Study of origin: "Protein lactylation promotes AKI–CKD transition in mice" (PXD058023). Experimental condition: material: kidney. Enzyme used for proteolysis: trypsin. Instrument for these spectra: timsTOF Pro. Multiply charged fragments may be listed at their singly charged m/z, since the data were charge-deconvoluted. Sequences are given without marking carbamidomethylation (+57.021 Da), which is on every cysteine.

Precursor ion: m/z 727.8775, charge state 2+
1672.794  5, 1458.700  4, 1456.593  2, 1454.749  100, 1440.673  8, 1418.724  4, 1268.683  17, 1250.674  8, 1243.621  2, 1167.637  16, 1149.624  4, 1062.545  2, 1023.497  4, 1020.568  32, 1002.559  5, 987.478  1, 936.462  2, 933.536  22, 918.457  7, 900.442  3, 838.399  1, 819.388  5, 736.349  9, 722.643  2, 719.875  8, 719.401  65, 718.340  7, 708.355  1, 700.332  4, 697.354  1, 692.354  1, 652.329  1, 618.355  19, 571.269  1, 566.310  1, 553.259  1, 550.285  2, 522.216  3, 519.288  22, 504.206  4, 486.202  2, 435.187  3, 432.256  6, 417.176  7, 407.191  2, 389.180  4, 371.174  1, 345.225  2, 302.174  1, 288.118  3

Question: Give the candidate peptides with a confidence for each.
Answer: ADTFSK[hydroxyisobutyryl]TVSSGLR (0.90)

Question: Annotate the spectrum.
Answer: 345.23 [y3], 432.26 [y4], 519.29 [y5], 618.36 [y6], 719.40 [y7], 933.54 [y8], 1020.57 [y9], 1167.64 [y10], 1268.68 [y11], 692.35 [y12++], 288.12 [b3], 435.19 [b4], 522.22 [b5], 736.35 [b6], 936.46 [b8], 1023.50 [b9], 1002.56 [y9-H2O], 1149.62 [y10-H2O], 1250.67 [y11-H2O], 417.18 [b4-H2O], 504.21 [b5-H2O], 718.34 [b6-H2O], 819.39 [b7-H2O], 918.46 [b8-H2O], 407.19 [a4], 708.36 [a6], 1454.75 [p], 550.29 [int TFSK[hydroxyisobutyryl]]

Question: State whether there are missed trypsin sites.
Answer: No missed cleavages.

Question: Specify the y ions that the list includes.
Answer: y3, y4, y5, y6, y7, y8, y9, y10, y11 and y12.